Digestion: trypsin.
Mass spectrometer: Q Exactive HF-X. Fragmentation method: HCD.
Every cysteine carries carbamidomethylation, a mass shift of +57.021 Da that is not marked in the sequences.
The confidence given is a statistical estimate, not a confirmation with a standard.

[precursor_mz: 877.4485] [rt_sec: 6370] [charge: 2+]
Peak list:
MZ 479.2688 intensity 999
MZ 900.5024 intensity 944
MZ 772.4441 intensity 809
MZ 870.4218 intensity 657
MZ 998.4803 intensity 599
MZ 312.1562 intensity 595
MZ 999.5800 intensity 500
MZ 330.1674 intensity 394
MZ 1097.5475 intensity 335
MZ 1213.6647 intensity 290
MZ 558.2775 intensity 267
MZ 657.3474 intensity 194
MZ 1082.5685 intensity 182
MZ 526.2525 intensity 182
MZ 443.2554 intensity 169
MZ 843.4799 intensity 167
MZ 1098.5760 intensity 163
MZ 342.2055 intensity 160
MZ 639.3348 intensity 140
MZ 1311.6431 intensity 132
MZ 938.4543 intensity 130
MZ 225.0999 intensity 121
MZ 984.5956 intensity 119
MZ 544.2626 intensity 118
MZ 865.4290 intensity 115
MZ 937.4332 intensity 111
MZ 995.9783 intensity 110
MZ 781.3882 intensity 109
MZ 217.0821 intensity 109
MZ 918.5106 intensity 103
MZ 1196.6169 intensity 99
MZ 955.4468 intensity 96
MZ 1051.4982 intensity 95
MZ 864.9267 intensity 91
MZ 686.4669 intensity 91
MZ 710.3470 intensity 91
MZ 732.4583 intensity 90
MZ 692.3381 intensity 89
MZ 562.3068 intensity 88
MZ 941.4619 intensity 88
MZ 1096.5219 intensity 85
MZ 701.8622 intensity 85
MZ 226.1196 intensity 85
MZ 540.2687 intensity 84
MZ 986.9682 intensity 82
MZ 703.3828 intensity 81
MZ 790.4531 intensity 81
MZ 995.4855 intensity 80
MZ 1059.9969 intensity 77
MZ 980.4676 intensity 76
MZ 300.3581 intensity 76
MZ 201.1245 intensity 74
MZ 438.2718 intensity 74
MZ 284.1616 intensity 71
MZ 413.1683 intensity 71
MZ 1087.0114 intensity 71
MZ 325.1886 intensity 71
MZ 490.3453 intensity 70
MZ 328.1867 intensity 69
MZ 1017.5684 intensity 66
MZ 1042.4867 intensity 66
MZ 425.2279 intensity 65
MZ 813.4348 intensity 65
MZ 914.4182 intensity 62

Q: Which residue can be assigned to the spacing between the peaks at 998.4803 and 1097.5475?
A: A gap of 99.0672 fits valine (V), residue mass 99.0684.

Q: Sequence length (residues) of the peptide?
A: The peptide is 16 residues long.

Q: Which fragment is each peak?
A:
  217.0821 b2
  226.1196 internal-GAP
  312.1562 b3-18
  325.1886 internal-VGAP
  328.1867 internal-IDV
  330.1674 b3
  342.2055 internal-IID
  443.2554 b4
  479.2688 y4
  540.2687 b5-18
  558.2775 b5
  562.3068 y5-98
  639.3348 b6-18
  657.3474 b6
  772.4441 y7-98
  813.4348 b8
  843.4799 y8-98
  870.4218 y7
  900.5024 y9-98
  941.4619 y8
  980.4676 y9-18
  998.4803 y9
  999.5800 y10-98
  1097.5475 y10
  1196.6169 y11
  1213.6647 y12-98
  1311.6431 y12

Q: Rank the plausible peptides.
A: {"DTIIDVVGAPLT(+79.97)PNSR(+6.02)": 0.99}

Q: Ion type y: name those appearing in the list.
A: y4, y7, y8, y9, y10, y11 and y12.

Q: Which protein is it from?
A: DNA methyltransferase 1-associated protein 1 (DMAP1, Q9NPF5), residues 434 to 449.

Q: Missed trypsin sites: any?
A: Missed cleavages: none.

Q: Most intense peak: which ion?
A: The peak at m/z 479.2688 is the ion y4, which here means the last 4 residues (PNSR), charge 1+.